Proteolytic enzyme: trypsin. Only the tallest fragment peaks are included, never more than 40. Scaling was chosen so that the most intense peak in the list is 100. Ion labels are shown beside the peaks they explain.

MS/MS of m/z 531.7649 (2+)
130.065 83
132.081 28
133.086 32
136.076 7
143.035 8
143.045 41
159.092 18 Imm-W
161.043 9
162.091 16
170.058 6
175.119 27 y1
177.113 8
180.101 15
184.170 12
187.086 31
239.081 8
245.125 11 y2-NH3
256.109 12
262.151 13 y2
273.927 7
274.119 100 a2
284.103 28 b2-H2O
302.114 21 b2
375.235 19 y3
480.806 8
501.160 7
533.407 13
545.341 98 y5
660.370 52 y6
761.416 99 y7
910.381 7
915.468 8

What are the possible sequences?
DWTDGLLSR
P(correct): 0.99